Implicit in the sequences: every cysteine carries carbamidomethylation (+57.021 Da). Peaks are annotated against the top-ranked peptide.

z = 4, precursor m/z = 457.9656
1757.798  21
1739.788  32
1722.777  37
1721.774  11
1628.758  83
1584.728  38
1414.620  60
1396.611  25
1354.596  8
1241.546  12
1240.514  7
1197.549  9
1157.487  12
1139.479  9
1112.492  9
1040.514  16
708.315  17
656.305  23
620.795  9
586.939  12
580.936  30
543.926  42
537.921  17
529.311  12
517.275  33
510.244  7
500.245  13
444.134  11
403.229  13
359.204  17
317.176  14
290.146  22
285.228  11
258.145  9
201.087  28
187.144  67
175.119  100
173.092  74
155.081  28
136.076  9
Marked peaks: 175.12 (y1), 290.15 (y2), 403.23 (y3), 517.28 (y4), 1157.49 (y9), 1414.62 (y12), 1628.76 (y14), 1757.80 (y15), 201.09 (b2), 500.25 (y4-NH3), 1139.48 (y9-H2O), 1396.61 (y12-H2O), 1739.79 (y15-H2O), 173.09 (a2), 258.15 (int SAV), 136.08 (Y immonium)
Leading candidate: AETISAVLYPNDNLDR, carrying a calcium ion in place of two protons (+37.947 Da) at an undetermined site
Certainty: 0.90
Precursor neutral mass: 1827.833 Da

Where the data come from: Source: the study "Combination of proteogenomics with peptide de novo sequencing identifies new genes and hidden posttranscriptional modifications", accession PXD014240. In terms of species, the sample is from Sordaria macrospora. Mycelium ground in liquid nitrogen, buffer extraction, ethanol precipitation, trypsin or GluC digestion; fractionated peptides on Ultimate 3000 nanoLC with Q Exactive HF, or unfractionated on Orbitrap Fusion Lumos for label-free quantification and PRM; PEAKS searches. Sample details: strain: R19027 (wild type); genotype: wild type; genome: PRJNA391581; material: mycelium; time: 7 days; medium: BMM liquid medium; method: trypsin digestion, pH 8. Protease used: trypsin.